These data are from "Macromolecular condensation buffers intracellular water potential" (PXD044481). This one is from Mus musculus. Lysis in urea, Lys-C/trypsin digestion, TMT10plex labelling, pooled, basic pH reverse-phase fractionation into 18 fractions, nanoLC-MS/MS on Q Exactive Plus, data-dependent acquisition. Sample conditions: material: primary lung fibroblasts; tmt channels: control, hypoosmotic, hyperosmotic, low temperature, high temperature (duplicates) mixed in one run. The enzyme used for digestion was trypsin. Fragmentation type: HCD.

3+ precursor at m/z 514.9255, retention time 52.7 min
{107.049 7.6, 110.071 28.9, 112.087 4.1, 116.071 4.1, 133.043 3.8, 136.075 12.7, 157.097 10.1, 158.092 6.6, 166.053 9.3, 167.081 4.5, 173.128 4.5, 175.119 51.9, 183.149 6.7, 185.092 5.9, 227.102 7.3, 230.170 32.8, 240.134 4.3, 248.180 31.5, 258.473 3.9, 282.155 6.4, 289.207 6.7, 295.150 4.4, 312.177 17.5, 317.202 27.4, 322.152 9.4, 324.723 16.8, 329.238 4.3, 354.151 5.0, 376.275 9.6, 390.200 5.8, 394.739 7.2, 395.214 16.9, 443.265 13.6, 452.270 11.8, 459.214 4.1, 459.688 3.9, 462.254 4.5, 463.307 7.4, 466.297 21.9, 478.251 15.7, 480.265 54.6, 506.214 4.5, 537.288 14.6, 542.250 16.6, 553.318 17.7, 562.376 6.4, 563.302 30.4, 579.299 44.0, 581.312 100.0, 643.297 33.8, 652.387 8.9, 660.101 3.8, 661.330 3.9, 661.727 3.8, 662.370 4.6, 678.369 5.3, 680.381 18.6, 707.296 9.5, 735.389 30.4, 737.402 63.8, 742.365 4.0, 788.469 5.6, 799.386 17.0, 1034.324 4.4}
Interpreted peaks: y1 at 175.119; y2 at 312.177; y3 at 459.214; y5 at 707.296; y5++ at 354.151; b1 at 317.202; b2 at 480.265; b3 at 581.312; b4 at 680.381; b5 at 737.402; y1-NH3 at 158.092; y2-NH3 at 295.150; y3-CH4SO at 395.214; y4-CH4SO at 542.250; y5-CH4SO at 643.297; y5-CH4SO++ at 322.152; y6-CH4SO at 742.365; y7-CH4SO at 799.386; b2-H2O at 462.254; b3-H2O at 563.302; b4-H2O at 662.370; a1 at 289.207; a2 at 452.270; a3 at 553.318; a4 at 652.387; internal-VG at 157.097; H immonium at 110.071; R-NH3 immonium at 112.087; Y immonium at 136.075; cleaved tag at 230.170
Putative peptide: [TMT6plex]-SYTVGVTM[Oxidation]M[Oxidation]HR (prob. 0.99)
Monoisotopic mass: 1541.7533 Da
Precursor error: +0.9 ppm
Share of listed intensity explained: 66%
Cleavages seen: 9 of 10
Source protein: Serpin H1 (Serpinh1, P19324)
Protein's organism: Mus musculus
Measured neutral mass: 1541.755 Da
Order not fixed by the main ion series: T7-M8